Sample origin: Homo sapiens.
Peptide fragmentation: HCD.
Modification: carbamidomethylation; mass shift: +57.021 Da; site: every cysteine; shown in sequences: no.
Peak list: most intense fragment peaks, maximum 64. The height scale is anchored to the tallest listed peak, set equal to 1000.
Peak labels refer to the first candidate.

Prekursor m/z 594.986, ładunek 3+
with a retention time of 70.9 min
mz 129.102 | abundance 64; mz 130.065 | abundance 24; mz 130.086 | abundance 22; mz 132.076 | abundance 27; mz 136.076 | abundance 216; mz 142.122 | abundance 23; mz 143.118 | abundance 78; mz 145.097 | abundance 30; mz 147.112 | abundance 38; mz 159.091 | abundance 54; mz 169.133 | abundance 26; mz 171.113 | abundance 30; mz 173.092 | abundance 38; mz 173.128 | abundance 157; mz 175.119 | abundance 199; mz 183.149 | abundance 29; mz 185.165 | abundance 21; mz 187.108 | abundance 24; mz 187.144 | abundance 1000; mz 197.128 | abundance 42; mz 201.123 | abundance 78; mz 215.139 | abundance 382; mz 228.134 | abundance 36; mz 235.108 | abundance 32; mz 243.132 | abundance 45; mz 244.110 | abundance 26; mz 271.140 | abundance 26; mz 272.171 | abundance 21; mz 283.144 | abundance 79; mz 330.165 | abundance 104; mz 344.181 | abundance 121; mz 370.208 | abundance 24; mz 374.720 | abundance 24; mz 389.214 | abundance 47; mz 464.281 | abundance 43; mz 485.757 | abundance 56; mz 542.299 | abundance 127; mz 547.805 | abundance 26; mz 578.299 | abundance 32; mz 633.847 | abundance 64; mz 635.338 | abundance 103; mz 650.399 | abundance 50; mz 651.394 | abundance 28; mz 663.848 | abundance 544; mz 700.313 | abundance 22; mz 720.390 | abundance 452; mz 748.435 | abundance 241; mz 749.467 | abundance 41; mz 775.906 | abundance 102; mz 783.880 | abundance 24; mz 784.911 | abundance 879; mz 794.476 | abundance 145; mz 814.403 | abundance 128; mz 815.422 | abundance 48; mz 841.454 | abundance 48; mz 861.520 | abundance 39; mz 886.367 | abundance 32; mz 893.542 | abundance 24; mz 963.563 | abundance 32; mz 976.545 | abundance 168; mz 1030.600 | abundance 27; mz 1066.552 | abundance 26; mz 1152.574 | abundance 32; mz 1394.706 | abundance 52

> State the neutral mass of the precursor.
1781.936 Da, where the mass equals 3 times (m/z − 1.00728).

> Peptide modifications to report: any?
No reportable modification.

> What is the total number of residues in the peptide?
Number of residues: 15.

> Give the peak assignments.
175.119 y1, 389.214 y3, 814.403 y7, 485.757 y8^2, 542.299 y9^2, 635.338 y10^2, 663.848 y11^2, 720.390 y12^2, 784.911 y13^2, 841.454 y14^2, 215.139 b2, 344.181 b3, 775.906 y13-18^2, 197.128 b2-18, 187.144 a2, 143.118 int(LG-28), 171.113 int(LG), 243.132 int(LE), 244.110 int(GW), 159.091 Imm-W

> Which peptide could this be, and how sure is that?
TLELGWLRPQAEVDR
Probability correct: 99%

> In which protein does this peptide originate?
Tenascin-X (TNXB, P22105), residues 855 to 869.

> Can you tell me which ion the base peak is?
For m/z 187.144, the assignment is a2: the first 2 residues (TL), charge 1+, minus CO.

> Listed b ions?
b2 and b3.